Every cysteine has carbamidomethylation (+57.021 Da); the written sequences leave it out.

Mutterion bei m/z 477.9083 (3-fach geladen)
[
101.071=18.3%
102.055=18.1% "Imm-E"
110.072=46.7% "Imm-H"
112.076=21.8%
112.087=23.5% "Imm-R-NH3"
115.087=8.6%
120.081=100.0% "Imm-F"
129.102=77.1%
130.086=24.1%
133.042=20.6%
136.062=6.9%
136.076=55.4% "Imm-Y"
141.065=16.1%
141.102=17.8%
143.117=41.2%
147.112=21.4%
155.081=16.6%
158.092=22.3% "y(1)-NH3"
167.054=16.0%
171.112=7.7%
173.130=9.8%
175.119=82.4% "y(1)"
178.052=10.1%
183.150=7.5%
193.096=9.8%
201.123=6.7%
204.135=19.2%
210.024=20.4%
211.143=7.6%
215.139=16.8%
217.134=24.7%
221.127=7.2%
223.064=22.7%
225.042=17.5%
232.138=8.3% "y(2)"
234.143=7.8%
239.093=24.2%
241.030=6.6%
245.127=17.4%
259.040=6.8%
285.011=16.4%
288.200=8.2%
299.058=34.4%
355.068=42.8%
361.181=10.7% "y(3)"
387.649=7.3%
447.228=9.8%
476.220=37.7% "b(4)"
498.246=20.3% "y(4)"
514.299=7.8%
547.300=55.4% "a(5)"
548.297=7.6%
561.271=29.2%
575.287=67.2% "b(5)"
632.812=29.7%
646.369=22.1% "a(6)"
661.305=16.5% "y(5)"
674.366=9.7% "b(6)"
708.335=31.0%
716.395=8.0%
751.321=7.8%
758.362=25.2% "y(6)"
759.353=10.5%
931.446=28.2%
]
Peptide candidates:
1. (+27.99)-RFSGVVPYHEGR (0.80)
Observed mass: 1430.703 Da

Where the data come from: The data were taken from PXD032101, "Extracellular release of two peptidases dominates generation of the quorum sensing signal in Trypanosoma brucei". This one is from Trypanosoma brucei. The sample: material: culture supernatant (released proteins); medium: Creek's Minimal Medium without serum; time: stumpy form; extract: acetone-precipitated protein, in-gel trypsin digest. Proteolytic enzyme: trypsin. The mass spectrometer used for acquisition was Q Exactive.